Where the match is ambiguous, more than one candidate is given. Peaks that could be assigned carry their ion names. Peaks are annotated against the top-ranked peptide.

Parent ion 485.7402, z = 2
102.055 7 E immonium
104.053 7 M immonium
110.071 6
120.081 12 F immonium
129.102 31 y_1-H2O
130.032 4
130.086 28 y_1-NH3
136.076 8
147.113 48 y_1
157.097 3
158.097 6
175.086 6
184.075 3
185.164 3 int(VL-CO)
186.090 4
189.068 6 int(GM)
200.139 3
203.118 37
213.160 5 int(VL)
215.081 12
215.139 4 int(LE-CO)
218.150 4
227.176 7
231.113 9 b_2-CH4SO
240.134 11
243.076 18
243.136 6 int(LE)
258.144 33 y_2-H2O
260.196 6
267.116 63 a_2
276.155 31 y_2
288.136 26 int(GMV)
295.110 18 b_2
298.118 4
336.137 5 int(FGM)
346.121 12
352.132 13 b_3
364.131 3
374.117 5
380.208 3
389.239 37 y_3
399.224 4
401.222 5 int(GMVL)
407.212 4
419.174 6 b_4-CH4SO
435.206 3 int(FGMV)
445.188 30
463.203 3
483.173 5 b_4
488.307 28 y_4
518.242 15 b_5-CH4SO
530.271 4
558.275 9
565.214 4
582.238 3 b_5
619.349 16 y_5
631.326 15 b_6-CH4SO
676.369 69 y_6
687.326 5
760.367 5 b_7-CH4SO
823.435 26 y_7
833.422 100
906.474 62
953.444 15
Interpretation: M[+15.9949]FGMVLEK
Match probability: 0.99
Runners-up: n/a
Elemental formula: C43H71N9O12S2
Calculated mass: 969.4664 Da
Precursor error: -0.5 ppm
Backbone bonds with an ion: 7 of 7
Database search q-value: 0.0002
Measured neutral mass: 969.466 Da
Stretches of unproven order: none

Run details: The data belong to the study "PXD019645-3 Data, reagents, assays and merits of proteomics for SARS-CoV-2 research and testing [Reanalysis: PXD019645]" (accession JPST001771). Experimental condition: material: cells. The sample was digested using trypsin. MS instrument: Orbitrap Fusion Lumos.